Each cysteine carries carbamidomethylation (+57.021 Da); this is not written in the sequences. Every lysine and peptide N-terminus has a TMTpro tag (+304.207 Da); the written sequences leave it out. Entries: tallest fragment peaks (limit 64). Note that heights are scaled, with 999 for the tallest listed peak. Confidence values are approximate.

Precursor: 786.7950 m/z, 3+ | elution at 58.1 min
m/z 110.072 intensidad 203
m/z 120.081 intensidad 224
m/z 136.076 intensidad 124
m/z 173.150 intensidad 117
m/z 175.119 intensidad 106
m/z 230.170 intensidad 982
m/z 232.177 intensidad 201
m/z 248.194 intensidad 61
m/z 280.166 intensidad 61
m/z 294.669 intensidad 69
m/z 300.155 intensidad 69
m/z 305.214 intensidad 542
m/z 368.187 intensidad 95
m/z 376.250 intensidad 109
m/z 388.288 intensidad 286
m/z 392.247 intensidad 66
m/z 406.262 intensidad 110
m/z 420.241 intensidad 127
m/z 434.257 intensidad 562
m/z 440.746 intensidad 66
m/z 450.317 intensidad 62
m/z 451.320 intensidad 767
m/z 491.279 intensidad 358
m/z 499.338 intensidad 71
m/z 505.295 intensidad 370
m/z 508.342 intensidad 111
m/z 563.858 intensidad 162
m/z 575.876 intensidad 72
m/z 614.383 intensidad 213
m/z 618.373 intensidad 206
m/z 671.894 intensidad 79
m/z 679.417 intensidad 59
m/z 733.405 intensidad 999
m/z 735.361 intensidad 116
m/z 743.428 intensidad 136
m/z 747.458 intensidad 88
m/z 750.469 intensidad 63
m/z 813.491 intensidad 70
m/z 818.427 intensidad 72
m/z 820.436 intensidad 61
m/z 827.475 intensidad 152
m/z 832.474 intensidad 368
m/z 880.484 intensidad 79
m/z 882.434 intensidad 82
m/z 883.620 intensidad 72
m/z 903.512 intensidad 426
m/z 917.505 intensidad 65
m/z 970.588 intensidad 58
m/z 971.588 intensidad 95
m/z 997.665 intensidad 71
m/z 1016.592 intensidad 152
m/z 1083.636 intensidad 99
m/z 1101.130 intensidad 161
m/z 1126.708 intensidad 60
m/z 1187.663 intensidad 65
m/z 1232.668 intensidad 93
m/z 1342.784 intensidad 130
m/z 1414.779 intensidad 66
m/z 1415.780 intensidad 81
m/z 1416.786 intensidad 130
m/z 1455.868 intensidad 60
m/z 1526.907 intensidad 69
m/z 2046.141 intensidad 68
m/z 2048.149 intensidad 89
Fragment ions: y1 +K (451.320) | y2 +K (883.620) | y3 +N (997.665) | y3^2 (499.338) | y4 +E (1126.708) | y4^2 (563.858) | y6 +TD (1342.784) | y6^2 (671.894) | y7 +I (1455.868) | y8 +A (1526.907) | y9^2 +V (813.491) | b1 +E (434.257) | b2 +A (505.295) | b3 +L (618.373) | b4 +D (733.405) | b5 +V (832.474) | b6 +A (903.512) | b7 +I (1016.592) | b9 +TD (1232.668) | a1 (406.262) | int. ALD (300.155) | whole tag (305.214)
Interpretation: EALDVAITDENKK, probability 99%
Formula: C85[13C]21H179N19[15N]6O33 | Calculated mass: 2357.3624 Da | Matched intensity: 50% | Backbone bonds with an ion: 11 of 12 | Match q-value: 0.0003 | Observed mass: 2357.363 Da | Order not fixed by the main ion series: T8-D9

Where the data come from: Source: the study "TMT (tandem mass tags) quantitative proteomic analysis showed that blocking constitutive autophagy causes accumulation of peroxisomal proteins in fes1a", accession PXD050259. Sample: Arabidopsis thaliana. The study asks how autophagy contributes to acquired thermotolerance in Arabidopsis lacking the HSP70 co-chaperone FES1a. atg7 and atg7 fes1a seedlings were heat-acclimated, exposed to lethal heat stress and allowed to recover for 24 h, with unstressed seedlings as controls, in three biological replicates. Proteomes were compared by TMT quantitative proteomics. Recorded for this sample: material: seedlings; medium: MS solid medium. The digesting enzyme was trypsin. Acquisition details: instrument Q Exactive HF, fragmentation HCD.